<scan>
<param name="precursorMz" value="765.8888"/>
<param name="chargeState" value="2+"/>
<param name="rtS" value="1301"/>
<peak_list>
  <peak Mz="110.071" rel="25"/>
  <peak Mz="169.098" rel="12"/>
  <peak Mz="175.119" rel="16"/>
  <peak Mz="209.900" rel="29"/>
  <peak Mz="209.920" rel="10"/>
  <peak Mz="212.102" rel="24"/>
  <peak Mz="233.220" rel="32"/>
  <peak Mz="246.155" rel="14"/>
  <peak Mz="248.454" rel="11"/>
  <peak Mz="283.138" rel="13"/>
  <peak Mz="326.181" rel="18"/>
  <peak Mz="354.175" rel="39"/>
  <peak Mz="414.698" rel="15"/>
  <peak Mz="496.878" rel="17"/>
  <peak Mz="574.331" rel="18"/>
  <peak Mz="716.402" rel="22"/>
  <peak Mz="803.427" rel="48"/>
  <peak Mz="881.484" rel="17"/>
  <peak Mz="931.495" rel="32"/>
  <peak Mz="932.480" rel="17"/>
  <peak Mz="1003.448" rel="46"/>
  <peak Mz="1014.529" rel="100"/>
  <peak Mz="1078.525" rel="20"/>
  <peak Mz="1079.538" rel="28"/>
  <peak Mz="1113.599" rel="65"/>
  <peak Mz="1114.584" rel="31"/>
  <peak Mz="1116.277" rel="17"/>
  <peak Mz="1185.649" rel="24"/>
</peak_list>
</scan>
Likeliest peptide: GGPAAVM(ox)QSAATLNAR - 99%
Modifications: oxidation on M7 | Precursor error: +0.7 ppm | Share of listed intensity explained: 56% | Observed mass: 1529.763 Da
Labelled peaks:
| m/z | ion |
|---|---|
| 175.119 | y1 |
| 212.102 | b3 |
| 246.155 | y2 |
| 283.138 | b4 |
| 326.181 | a5 |
| 354.175 | b5 |
| 574.331 | y5 |
| 716.402 | y7 |
| 803.427 | y8 |
| 931.495 | y9 |
| 1014.529 | y10-CH4SO |
| 1078.525 | y10 |
| 1113.599 | y11-CH4SO |

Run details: Organisms in this study: Triticum aestivum and Triticum turgidum subsp. durum. Amylase/trypsin inhibitors (ATIs) were silenced in common wheat (Bobwhite, by RNAi) and durum wheat (Svevo, by CRISPR-Cas9 editing), and controls and silenced lines were compared by several LC-MS/MS quantitation approaches. In this iTRAQ dataset each durum or common wheat repetition combined the control cultivar (two channels) and one silenced line (two channels) in a 4-plex, fractionated into 12 high-pH fractions. Conditions of this sample: material: wholemeal flour (grain); extract: total extractable protein (50% 1-propanol, Tris-HCl, DTT), tryptic peptides; itraq mix: control cultivar (114, 116) and ATI-silenced line (115, 117). Proteins were digested with trypsin. Instrument of acquisition: Q Exactive HF.